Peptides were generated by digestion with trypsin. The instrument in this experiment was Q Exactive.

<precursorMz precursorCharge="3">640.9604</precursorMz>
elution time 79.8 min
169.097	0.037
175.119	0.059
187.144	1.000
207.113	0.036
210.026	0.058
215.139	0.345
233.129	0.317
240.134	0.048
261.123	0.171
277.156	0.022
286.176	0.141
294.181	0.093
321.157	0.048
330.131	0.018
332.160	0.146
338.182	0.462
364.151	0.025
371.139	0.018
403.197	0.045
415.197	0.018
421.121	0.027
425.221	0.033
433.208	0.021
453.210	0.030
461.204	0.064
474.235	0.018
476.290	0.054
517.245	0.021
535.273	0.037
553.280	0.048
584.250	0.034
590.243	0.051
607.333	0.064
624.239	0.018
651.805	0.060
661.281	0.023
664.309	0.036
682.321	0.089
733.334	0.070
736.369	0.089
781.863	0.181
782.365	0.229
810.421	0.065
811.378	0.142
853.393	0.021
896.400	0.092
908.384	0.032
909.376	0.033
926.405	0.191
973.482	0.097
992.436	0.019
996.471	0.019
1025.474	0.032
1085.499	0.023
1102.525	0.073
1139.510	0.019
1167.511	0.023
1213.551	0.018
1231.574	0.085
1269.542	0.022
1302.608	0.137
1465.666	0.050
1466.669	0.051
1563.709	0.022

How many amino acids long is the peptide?
16 amino acid residues.

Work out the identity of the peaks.
  338.182 y2
  926.405 y8
  811.378 y7
  896.400 b7
  736.369 b6
  607.333 b5
  175.119 y1
  476.290 b4
  321.157 y2-NH3
  584.250 y4
  909.376 y8-NH3
  1025.474 y9
  453.210 y3
  421.121 MEC(+57.02) internal
  1167.511 b10
  624.239 y5-NH3

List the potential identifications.
KAYLMEC(+57.02)VN(+0.98)GIGMDYR
Confidence: 99%

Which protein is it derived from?
Plasminogen (LOC106571394, A0A1S3MAB2), residues 97 to 112.